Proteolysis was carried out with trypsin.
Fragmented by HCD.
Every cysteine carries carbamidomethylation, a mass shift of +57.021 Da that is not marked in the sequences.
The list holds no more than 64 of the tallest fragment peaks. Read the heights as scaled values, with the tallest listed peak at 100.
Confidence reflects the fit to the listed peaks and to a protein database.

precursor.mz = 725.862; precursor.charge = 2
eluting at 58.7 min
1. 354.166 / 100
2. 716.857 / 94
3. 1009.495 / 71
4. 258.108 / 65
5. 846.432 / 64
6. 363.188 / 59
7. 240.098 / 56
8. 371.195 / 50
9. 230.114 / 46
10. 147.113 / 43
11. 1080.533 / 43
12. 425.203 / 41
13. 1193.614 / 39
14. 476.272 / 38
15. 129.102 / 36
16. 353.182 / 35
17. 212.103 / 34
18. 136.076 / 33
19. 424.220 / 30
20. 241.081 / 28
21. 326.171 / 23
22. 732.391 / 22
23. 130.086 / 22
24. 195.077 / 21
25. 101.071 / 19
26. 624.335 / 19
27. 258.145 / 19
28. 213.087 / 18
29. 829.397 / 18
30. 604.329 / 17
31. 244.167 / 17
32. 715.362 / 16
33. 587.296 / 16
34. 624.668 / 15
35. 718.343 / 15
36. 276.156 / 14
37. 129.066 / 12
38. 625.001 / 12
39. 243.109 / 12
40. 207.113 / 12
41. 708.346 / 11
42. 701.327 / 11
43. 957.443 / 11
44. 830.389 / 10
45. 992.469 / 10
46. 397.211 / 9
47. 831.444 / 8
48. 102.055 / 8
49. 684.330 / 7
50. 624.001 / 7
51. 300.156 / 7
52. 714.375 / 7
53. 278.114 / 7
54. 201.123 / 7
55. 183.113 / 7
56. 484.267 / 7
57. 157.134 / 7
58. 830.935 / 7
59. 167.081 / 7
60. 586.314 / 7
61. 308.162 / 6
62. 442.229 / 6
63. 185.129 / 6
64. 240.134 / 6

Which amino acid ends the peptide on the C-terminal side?
K = lysine.

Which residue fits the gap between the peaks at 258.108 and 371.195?
The difference is 113.087, which corresponds to leucine or isoleucine (L/I), residue mass 113.084.

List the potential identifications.
#1 QELAYNQQLSEK (confidence 99%)

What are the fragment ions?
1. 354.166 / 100 [b(3)-NH3]
2. 716.857 / 94 [p-H2O++]
3. 1009.495 / 71 [y(8)]
4. 258.108 / 65 [b(2)]
5. 846.432 / 64 [y(7)]
6. 363.188 / 59 [y(3)]
7. 240.098 / 56 [b(2)-H2O]
8. 371.195 / 50 [b(3)]
9. 230.114 / 46 [a(2)]
10. 147.113 / 43 [y(1)]
11. 1080.533 / 43 [y(9)]
12. 425.203 / 41 [b(4)-NH3]
13. 1193.614 / 39 [y(10)]
14. 476.272 / 38 [y(4)]
15. 129.102 / 36 [y(1)-H2O]
16. 353.182 / 35 [b(3)-H2O]
17. 212.103 / 34 [none]
18. 136.076 / 33 [imm. Y]
19. 424.220 / 30 [b(4)-H2O]
20. 241.081 / 28 [b(2)-NH3]
21. 326.171 / 23 [none]
22. 732.391 / 22 [y(6)]
23. 130.086 / 22 [y(1)-NH3]
24. 195.077 / 21 [none]
25. 101.071 / 19 [a(1)]
26. 624.335 / 19 [none]
27. 258.145 / 19 [y(2)-H2O]
28. 213.087 / 18 [none]
29. 829.397 / 18 [none]
30. 604.329 / 17 [y(5)]
31. 244.167 / 17 [none]
32. 715.362 / 16 [y(6)-NH3]
33. 587.296 / 16 [none]
34. 624.668 / 15 [none]
35. 718.343 / 15 [none]
36. 276.156 / 14 [y(2)]
37. 129.066 / 12 [none]
38. 625.001 / 12 [none]
39. 243.109 / 12 [int(NQ)]
40. 207.113 / 12 [none]
41. 708.346 / 11 [none]
42. 701.327 / 11 [b(6)-H2O]
43. 957.443 / 11 [b(8)-H2O]
44. 830.389 / 10 [none]
45. 992.469 / 10 [y(8)-NH3]
46. 397.211 / 9 [none]
47. 831.444 / 8 [none]
48. 102.055 / 8 [imm. E]
49. 684.330 / 7 [none]
50. 624.001 / 7 [none]
51. 300.156 / 7 [none]
52. 714.375 / 7 [y(6)-H2O]
53. 278.114 / 7 [int(YN)]
54. 201.123 / 7 [int(LS)]
55. 183.113 / 7 [int(LS-H2O)]
56. 484.267 / 7 [none]
57. 157.134 / 7 [int(LA-CO)]
58. 830.935 / 7 [none]
59. 167.081 / 7 [none]
60. 586.314 / 7 [y(5)-H2O]
61. 308.162 / 6 [none]
62. 442.229 / 6 [b(4)]
63. 185.129 / 6 [int(LA)]
64. 240.134 / 6 [none]